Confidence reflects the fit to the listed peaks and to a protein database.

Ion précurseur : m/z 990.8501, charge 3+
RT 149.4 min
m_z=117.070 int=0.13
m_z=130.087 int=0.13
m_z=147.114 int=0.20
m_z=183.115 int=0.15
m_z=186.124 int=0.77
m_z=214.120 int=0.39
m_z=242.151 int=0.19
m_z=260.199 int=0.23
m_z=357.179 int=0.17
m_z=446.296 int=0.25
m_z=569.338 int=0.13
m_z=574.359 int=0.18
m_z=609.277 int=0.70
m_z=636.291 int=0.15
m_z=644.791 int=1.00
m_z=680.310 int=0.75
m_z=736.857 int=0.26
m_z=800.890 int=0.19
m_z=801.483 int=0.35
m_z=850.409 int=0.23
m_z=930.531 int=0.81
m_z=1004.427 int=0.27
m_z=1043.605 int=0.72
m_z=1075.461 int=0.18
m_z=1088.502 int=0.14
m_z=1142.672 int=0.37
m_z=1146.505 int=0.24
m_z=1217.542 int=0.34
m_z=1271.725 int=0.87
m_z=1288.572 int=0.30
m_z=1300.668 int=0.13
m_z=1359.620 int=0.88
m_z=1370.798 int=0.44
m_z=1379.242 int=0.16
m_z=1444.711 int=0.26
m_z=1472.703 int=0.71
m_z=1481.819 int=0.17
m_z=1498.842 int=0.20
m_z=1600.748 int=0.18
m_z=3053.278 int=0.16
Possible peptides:
* NVSSSDAREAAEAAIQVEVLENLQSVLK, 99%
Monoisotopic mass: 2969.5306 Da
Matched intensity: 90%
Bonds covered: 16 of 27
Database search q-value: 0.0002
Source protein: ATP synthase subunit delta, mitochondrial (ATP16, Q12165)
Protein positions: 133-160
Neutral mass: 2969.528 Da
Residues the ladder does not order: N1-V2, S3-A11, N22-L23, S25-V26
Peak assignments: 147.11: y1, 260.20: y2, 446.30: y4, 574.36: y5, 801.48: y7, 930.53: y8, 1043.61: y9, 1142.67: y10, 1271.73: y11, 1370.80: y12, 1498.84: y13, 1379.24: y26 2+, 214.12: b2, 1088.50: b11, 1217.54: b12, 609.28: b12 2+, 1288.57: b13, 644.79: b13 2+, 1359.62: b14, 680.31: b14 2+, 1472.70: b15, 736.86: b15 2+, 1600.75: b16, 800.89: b16 2+, 850.41: b17 2+, 130.09: y1-NH3, 1481.82: y13-NH3, 636.29: b13-NH3 2+, 186.12: a2, 1444.71: a15, 242.15: internal-IQ, 357.18: internal-QVE

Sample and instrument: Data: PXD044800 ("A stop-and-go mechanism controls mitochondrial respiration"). The sample comes from Saccharomyces cerevisiae. The sample: material: mitochondria. The peptides come from proteins digested with trypsin. Instrument: Orbitrap Exploris 480.